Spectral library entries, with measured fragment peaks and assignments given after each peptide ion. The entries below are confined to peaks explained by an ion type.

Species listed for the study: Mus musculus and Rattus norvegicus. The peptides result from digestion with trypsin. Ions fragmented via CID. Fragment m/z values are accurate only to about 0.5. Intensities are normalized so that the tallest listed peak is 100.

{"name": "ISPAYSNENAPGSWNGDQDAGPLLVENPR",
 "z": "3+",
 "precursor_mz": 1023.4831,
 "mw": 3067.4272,
 "mz_values": [1588.87, 1309.80, 1308.88, 1277.93, 1269.32, 1260.32, 1228.44, 1180.76, 1171.59, 1168.69, 1065.67, 1047.52, 1031.62, 1030.54, 995.61, 994.68, 945.05, 938.72, 937.65, 891.17, 840.55, 740.97, 728.50, 727.43, 615.44, 614.38, 532.32, 516.24, 515.29, 386.18],
 "intensity_values": [14, 9, 14, 13, 36, 9, 44, 29, 9, 6, 59, 100, 15, 35, 29, 62, 13, 16, 66, 24, 9, 9, 10, 44, 14, 89, 8, 10, 37, 20],
 "ann": ["b15", "y12 isotope", "y12", "b25++", "y24++", "y24-H2O++", "b24++", "y11", "b23++", "y22++", "y10", "b10", "b10-NH3 isotope", "b10-NH3", "y9 isotope", "y9", "b18++", "y8 isotope", "y8", "y16++", "y7", "y14++", "y6 isotope", "y6", "y5 isotope", "y5", "b5", "y4 isotope", "y4", "y3"]}
Chance of being right: 0.99